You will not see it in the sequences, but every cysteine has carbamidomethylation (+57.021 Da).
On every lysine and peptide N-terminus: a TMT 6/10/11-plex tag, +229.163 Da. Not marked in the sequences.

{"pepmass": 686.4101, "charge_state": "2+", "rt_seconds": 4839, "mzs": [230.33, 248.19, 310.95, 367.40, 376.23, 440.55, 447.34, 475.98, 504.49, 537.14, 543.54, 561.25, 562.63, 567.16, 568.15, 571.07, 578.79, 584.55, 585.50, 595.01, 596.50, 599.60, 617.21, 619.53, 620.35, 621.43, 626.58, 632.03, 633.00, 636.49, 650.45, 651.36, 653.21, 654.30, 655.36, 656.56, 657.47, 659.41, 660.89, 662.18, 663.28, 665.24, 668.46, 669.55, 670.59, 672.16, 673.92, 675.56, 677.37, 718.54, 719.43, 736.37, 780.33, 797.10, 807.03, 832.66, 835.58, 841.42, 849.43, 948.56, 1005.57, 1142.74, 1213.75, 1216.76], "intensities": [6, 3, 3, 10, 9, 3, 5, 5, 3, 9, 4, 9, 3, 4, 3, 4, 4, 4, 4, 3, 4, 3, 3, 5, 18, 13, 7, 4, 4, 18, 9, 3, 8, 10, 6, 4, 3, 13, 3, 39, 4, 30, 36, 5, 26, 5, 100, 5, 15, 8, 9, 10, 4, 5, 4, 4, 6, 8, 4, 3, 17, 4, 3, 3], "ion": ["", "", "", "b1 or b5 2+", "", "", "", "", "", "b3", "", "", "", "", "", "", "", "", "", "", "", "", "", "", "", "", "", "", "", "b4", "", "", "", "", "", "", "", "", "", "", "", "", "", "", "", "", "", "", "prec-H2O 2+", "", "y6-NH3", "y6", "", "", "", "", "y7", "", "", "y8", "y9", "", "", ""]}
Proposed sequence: HGLVPFAFVR - 90%
Mods: only the fixed ones; Molecular formula: C64[13C]4H103N16[15N]O13; Precursor mass error: +2.2 ppm; Share of listed intensity explained: 17%; Backbone bonds with an ion: 4 of 9; Protein: Serine/arginine-rich splicing factor 9 (SRSF9, Q13242); Stretches of unproven order: P5-R10

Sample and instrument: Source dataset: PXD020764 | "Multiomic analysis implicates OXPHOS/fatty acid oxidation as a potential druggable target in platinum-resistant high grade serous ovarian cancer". The sample analysed here came from Homo sapiens. Cell lysates digested, acetyl-lysine peptides enriched with an antibody, TMT-10plex labelled with a pooled bridge channel, analysed by LC-MS/MS on an Orbitrap Fusion. Protease: trypsin. Tandem mass spectra were obtained on Orbitrap Fusion by means of CID fragmentation. Low-resolution MS/MS; allow 0.5 m/z on fragment masses.